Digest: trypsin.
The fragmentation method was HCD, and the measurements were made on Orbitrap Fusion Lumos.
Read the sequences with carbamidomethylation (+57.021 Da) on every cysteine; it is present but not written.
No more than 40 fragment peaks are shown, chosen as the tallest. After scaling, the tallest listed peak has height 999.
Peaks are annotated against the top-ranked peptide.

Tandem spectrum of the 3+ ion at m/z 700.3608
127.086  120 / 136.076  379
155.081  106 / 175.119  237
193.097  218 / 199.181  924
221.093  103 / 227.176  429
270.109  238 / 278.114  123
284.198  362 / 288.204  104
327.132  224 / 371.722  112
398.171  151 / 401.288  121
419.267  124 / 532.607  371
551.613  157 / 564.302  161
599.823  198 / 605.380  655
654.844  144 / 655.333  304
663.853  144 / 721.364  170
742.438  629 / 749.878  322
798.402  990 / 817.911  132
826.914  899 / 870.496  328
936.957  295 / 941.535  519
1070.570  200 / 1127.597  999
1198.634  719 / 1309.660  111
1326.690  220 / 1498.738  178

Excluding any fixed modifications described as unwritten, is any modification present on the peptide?
No, none to report.

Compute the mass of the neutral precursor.
2098.061 Da, which is the difference m/z − 1.00728 multiplied by 3.

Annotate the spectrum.
y1 at 175.119; y2 at 288.204; y3 at 401.288; y5 at 605.380; y6 at 742.438; y6^2+ at 371.722; y7 at 870.496; y8 at 941.535; y9 at 1070.570; y10 at 1127.597; y10^2+ at 564.302; y11 at 1198.634; y11^2+ at 599.823; y12 at 1326.690; y12^2+ at 663.853; y13^2+ at 721.364; y14 at 1498.738; y14^2+ at 749.878; y15^2+ at 798.402; y16^2+ at 826.914; y18^2+ at 936.957; b2 at 227.176; b3 at 284.198; y12-17 at 1309.660; y12-18^2+ at 654.844; y12-17^2+ at 655.333; y16-18^2+ at 817.911; a2 at 199.181; internal-GP-28 at 127.086; internal-GP at 155.081; internal-GY-28 at 193.097; internal-GY at 221.093; internal-PGD at 270.109; internal-GYG at 278.114; internal-GPGD at 327.132; internal-PGDQ at 398.171; imm Y at 136.076

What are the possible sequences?
LLGYGPGDQAGEAQHGFLLR
Est. probability: 0.99